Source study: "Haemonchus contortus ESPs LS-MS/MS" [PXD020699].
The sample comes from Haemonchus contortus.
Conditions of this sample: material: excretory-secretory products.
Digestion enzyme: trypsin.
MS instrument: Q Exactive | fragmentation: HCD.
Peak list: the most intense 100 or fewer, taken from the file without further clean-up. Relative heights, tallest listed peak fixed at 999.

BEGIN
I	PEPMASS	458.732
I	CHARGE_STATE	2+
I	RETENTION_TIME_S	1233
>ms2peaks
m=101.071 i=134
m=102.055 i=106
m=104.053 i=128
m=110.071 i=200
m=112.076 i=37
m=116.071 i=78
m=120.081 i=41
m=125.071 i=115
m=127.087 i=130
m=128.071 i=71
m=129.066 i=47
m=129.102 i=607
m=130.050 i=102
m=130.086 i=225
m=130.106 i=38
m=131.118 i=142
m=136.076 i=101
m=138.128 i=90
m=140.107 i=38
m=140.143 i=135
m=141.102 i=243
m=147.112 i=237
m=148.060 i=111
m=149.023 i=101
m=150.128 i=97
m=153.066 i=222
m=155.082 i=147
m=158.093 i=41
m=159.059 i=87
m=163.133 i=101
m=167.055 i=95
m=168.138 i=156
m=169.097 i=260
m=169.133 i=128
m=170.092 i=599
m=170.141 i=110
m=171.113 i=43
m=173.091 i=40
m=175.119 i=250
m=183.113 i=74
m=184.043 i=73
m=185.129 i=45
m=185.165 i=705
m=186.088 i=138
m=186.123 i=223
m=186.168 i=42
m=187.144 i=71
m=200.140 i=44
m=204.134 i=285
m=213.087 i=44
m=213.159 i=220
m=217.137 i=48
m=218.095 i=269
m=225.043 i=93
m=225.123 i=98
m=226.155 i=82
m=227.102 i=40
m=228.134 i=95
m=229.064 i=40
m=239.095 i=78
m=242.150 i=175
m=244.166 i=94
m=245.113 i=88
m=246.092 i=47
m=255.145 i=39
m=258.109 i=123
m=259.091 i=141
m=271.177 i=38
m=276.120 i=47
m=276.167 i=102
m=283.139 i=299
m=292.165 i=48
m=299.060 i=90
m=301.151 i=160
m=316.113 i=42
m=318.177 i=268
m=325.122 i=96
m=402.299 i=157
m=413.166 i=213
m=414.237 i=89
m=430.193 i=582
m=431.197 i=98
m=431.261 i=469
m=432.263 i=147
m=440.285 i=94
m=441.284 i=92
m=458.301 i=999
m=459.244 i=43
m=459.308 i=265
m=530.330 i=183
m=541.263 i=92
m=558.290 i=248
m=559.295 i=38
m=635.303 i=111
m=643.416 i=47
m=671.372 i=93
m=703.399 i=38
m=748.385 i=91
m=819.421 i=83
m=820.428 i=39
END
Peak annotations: 148.060 is y1 +E | 276.120 is y2 +Q | 430.193 is y4 +PG | 558.290 is y5 +K | 671.372 is y6 +I | 246.092 is b2 +NM | 130.050 is y1-H2O | 258.109 is y2-H2O | 259.091 is y2-NH3 | 316.113 is y3-NH3 | 413.166 is y4-NH3 | 541.263 is y5-NH3 | 229.064 is b2-NH3 | 218.095 is a2 | 101.071 is Q immonium | 102.055 is E immonium | 104.053 is M immonium | 431.197 is y4 isotope | 559.295 is y5 isotope
Peptide: NMIKPGQE
Conf.: 99%
Could also be: none
Calculated mass: 915.4484 Da; Explained intensity: 18%; Bond coverage: 5 of 7; Peptide ends: one end was not made by the enzyme; Residues whose order the peaks leave open: N1-M2, P5-G6